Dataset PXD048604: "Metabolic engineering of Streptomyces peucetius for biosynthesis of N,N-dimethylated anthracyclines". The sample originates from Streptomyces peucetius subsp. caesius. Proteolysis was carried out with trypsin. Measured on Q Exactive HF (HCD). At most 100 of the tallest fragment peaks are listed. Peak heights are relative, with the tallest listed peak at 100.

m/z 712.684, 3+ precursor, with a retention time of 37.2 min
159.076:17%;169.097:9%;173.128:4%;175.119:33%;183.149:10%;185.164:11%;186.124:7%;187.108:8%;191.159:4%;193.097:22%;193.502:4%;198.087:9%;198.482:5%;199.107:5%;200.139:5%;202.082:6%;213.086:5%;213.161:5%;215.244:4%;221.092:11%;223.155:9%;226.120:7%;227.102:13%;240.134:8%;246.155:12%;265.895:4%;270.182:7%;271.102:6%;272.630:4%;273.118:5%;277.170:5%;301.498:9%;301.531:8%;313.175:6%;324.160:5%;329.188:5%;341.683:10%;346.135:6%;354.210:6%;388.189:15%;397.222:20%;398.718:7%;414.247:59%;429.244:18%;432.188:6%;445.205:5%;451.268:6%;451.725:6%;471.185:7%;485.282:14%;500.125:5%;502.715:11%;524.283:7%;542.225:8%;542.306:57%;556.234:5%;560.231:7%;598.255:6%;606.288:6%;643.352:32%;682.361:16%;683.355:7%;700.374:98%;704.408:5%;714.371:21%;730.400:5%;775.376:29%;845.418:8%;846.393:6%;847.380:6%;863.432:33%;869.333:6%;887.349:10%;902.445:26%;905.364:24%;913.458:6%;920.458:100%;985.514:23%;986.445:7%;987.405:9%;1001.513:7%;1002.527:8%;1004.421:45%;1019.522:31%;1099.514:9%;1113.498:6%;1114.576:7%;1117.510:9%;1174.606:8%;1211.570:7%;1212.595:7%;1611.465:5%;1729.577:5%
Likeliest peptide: ASGGSAESSGNVLVGYGTGAPAAR (confidence 99%)
Calculated mass: 2135.0243 Da
Bond coverage: 15 of 23
Neutral mass: 2135.030 Da
Residues the ladder does not order: A1-S2, S5-E7, S8-N11, P21-A22
Interpreted peaks: 920.458: y10+; 700.374: y8+; 414.247: y4+; 542.306: y6+; 1004.421: b12+; 175.119: y1+; 863.432: y9+; 643.352: y7+; 1019.522: y11+; 902.445: y10-H2O+; 905.364: b11+; 193.097: int GY-CO; 397.222: y4-NH3+; 159.076: b2+; 682.361: y8-H2O+; 485.282: y5+; 246.155: y2+; 221.092: int GY; 185.164: int VL-CO; 341.683: y8-H2O++; 887.349: b11-H2O+; 987.405: b12-NH3+; 169.097: int AP; 198.087: b3-H2O+; 1099.514: b13-H2O+; 1117.510: b13+; 542.225: b7-H2O+; 240.134: int APA; 845.418: y9-H2O+; 270.182: int LVG; 1001.513: y11-H2O+; 560.231: b7+; 226.120: int GAP; 683.355: y8-NH3+; 202.082: int SGG; 313.175: y7-H2O++; 451.725: y10-H2O++; 346.135: int SSGN; 213.161: int VL; 273.118: b4+